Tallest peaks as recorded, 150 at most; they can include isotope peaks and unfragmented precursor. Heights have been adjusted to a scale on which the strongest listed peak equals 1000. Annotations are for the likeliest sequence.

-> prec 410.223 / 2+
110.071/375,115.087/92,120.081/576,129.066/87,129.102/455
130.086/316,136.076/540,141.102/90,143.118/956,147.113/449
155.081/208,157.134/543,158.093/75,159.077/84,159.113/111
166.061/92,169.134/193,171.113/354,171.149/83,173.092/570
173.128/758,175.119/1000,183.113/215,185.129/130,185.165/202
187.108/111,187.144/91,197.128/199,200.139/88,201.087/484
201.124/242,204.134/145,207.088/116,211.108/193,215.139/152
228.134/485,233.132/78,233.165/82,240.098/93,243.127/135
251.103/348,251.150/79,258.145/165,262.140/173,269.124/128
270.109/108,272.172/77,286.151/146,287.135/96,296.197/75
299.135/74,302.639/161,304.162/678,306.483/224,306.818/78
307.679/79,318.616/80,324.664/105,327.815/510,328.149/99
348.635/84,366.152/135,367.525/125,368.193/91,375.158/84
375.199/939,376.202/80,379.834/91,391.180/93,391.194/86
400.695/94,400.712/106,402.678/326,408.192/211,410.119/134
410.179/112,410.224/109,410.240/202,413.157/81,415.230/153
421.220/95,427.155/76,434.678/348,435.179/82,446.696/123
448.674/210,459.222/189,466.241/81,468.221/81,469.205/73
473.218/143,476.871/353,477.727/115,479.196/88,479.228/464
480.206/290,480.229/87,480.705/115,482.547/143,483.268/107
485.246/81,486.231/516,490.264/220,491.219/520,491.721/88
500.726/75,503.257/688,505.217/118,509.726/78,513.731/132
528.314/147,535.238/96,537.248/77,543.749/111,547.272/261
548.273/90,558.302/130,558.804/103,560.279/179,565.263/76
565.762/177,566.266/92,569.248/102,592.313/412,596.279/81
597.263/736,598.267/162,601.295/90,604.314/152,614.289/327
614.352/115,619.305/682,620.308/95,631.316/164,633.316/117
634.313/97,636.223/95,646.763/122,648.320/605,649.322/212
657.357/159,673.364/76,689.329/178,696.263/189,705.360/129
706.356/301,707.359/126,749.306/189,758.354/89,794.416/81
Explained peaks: 228.134 b2, 479.228 y4, 129.102 y1-H2O, 147.113 y1, 592.313 y5, 130.086 y1-NH3, 706.356 y6, 408.192 y3, 211.108 b2-NH3, 689.329 y6-NH3, 415.230 y4-CH4SO, 528.314 y5-CH4SO, 707.359 y6 iso1, 410.224 p^2, 200.139 a2, 480.229 y4 iso1
Top hit: LNIANM(+15.99)K (very likely, 90%)
Formula: C34H62N10O11S | Intensity explained: 13% | Source protein: Adaptin ear-binding coat-associated protein 2 (NECAP2, Q9NVZ3) | Position in protein: 160-166 | Residues the ladder does not order: N5-M6

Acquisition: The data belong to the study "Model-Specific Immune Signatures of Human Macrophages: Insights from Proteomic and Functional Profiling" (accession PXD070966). The sample is from Homo sapiens. Experimental condition: material: PBMC-derived macrophages; treatment: untreated; time: 48 h; medium: RPMI-1640 with 5% human serum and M-CSF. Digestion enzyme: trypsin. For these measurements the instrument was Orbitrap Exploris 480 and fragmentation was done by HCD.